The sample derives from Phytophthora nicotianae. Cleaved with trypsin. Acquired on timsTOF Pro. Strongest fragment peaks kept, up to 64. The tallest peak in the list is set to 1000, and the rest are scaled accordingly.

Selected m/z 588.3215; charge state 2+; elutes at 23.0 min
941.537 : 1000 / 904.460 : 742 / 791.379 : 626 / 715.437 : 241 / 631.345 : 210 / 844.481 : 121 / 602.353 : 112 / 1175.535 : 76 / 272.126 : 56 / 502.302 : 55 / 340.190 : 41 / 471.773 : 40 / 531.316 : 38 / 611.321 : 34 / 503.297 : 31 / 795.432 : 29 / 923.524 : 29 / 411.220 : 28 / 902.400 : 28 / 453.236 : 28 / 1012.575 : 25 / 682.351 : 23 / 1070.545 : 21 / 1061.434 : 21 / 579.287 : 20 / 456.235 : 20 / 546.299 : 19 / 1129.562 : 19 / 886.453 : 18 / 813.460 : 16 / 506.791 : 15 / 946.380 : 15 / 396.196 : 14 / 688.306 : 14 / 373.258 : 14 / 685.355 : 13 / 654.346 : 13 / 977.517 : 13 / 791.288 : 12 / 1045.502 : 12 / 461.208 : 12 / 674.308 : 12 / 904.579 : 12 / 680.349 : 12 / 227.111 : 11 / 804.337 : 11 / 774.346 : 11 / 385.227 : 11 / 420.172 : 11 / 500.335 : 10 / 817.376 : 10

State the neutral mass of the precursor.
1174.628 Da, which is the difference m/z − 1.00728 multiplied by 2.

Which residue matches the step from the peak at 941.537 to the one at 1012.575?
Taking the difference yields 71.038, in agreement with alanine (A), residue mass 71.037.

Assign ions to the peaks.
531.32 is y5, 602.35 is y6, 715.44 is y7, 844.48 is y8, 941.54 is y9, 1012.58 is y10, 506.79 is y10^2+, 461.21 is b4, 923.52 is y9-H2O, 272.13 is int(AAE), 340.19 is int(PEI)

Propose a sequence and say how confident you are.
YAPEIAAEAIK
Posterior probability: 0.99